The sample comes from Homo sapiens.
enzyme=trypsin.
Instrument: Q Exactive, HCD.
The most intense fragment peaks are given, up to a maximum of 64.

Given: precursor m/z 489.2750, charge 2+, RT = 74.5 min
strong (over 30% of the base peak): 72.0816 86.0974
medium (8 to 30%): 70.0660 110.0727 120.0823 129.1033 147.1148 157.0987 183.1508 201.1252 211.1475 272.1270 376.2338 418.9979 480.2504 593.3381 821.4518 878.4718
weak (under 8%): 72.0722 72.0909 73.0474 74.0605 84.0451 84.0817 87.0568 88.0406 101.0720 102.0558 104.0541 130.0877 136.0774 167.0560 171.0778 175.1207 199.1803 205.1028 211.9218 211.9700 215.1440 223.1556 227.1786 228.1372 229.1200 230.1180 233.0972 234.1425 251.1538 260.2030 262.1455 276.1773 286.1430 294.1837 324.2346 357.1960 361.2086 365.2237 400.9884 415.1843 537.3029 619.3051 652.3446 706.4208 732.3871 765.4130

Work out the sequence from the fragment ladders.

A neutral mass of 976.535 Da follows from the precursor at m/z 489.2750 with charge 2+.

y series, C-terminal residue first, counted from water plus a proton (19.018):
y1 147.1148: +128.0970 = K
y2 294.1837: +147.0689 = F
y3 365.2237: +71.0400 = A
y4 480.2504: +115.0267 = D
y5 593.3381: +113.0877 = L/I
y6 706.4208: +113.0827 = L/I
y7 821.4518: +115.0310 = D
y8 878.4718: +57.0200 = G
The whole peptide (MH+) lies 99.07 above the last y ion, matching V

b ladder as read from the N-terminus, with a proton (1.007) as the base:
b(n) 157.0987: +156.0914 = a gap consistent with R, or G + V
b(n) 272.1270: +115.0283 = D

Matched peptide: VGDLLDAFK. Calculated mass: 976.523 Da. The masses do not tell L from I, so that choice is not read from the ladders.

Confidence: 99%
Ion assignments:
- 147.1148: y1
- 294.1837: y2
- 365.2237: y3
- 480.2504: y4
- 593.3381: y5
- 706.4208: y6
- 821.4518: y7
- 878.4718: y8
- 157.0987: b2
- 272.1270: b3
- 130.0877: y1-NH3
- 129.1033: a2
- 201.1252: int. DL-CO
- 227.1786: int. LL
- 229.1200: int. DL
- 286.1430: int. GDL
- 72.0816: immonium V
- 84.0817: immonium K-NH3
- 86.0974: immonium L/I
- 88.0406: immonium D
- 120.0823: immonium F